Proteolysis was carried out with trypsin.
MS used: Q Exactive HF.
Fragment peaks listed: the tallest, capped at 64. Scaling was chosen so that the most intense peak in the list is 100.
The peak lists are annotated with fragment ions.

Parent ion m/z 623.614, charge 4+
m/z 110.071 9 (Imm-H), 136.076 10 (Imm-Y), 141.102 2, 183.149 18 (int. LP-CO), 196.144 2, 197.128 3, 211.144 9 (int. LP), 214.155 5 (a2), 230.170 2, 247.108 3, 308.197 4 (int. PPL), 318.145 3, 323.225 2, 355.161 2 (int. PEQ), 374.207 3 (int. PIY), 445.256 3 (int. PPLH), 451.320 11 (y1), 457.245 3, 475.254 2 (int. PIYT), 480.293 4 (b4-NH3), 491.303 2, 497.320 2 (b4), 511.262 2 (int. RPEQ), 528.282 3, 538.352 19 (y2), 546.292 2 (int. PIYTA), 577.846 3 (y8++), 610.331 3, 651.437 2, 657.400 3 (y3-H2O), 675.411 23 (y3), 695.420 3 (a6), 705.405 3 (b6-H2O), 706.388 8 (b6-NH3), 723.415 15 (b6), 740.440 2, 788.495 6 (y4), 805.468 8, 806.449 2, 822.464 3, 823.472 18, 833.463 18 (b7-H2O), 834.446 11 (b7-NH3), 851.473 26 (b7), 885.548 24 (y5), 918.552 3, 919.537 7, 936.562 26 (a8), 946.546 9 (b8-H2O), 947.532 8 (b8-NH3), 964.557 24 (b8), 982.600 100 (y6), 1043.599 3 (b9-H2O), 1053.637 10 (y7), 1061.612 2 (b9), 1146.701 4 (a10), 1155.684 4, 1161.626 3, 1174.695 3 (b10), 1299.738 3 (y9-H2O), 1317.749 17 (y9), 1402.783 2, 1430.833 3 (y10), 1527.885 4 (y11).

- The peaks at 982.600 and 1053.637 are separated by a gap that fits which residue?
  Peak-to-peak difference 71.037; matches alanine (A), residue mass 71.037.

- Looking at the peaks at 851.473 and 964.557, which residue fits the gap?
  The two peaks differ by 113.084; this matches leucine or isoleucine (L/I), residue mass 113.084.

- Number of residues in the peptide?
  Number of residues: 19.

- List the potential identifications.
  QLVRPEQLPIYTAPPLHSK[TMTpro] [99%]

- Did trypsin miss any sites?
  There are none.

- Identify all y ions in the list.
  y1, y2, y3, y4, y5, y6, y7, y8, y9, y10 and y11.